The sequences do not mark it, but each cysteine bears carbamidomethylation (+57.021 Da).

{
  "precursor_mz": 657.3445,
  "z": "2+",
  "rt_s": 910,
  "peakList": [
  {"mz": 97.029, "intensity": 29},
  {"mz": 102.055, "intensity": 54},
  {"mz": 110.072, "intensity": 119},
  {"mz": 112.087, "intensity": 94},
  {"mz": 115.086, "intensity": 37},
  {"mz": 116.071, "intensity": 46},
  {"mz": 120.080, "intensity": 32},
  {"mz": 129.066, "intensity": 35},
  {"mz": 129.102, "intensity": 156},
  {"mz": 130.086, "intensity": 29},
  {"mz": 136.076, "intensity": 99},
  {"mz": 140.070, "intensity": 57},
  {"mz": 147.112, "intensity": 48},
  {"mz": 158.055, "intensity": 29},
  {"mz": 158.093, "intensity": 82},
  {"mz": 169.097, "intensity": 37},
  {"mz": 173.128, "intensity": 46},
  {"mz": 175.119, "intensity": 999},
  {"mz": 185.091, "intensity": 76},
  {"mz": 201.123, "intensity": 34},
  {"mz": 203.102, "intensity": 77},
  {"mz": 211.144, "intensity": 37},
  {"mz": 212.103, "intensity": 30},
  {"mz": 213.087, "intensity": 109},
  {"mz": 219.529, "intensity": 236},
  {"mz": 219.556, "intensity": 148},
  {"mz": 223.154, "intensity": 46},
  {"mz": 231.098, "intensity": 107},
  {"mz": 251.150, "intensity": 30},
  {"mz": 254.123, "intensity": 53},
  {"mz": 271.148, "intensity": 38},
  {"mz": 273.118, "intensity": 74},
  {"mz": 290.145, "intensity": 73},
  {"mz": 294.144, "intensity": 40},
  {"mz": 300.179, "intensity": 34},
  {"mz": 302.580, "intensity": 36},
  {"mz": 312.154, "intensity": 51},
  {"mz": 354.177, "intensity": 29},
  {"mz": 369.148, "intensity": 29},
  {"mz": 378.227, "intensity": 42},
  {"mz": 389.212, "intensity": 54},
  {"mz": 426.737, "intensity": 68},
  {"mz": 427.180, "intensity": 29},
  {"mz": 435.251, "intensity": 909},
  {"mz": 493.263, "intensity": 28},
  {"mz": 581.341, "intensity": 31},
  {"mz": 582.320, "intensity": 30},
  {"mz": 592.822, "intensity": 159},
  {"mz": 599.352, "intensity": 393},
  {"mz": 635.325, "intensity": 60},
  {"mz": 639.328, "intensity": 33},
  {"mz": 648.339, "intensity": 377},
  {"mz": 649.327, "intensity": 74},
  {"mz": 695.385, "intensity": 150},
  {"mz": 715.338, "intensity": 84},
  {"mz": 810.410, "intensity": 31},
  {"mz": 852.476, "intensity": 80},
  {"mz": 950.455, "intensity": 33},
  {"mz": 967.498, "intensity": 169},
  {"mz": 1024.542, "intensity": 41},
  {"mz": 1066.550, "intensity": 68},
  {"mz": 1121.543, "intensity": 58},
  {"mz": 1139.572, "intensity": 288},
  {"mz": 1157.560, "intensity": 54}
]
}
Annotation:
175.119: y1 +R
290.145: y2 +D
389.212: y3 +V
599.352: y5 +PL
300.179: y5++
378.227: y6++ +R
435.251: y7++ +N
592.822: y10++ +TVD
231.098: b2 +ET
715.338: b6
1024.542: b9 +PLV
1139.572: b10 +D
158.093: y1-NH3
273.118: y2-NH3
581.341: y5-H2O
582.320: y5-NH3
852.476: y7-NH3
426.737: y7-NH3++
967.498: y8-NH3
213.087: b2-H2O
312.154: b3-H2O
427.180: b4-H2O
102.055: a1
203.102: a2
648.339: precursor-H2O++
173.128: internal TV-CO
201.123: internal TV
211.144: internal PL
112.087: R-NH3 immonium
First choice: ETVDNRPLVDR
Conf.: confident, 99%
Modifications: none | Formula: C54H92N18O20 | Theoretical neutral mass: 1312.6735 Da | Precursor error: +0.7 ppm | Cleavages seen: 8 of 10 | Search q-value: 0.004 | Organism: Plasmodium falciparum

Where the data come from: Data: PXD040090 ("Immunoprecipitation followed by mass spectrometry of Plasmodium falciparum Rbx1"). The sample is from Plasmodium falciparum 3D7. The sample: genotype: episomal PfRbx1-myc expression; treatment: Myc-Trap immunoprecipitation; extract: anti-Myc immunoprecipitate eluate. The sample was digested using trypsin. Recorded with HCD fragmentation (instrument: Q Exactive HF).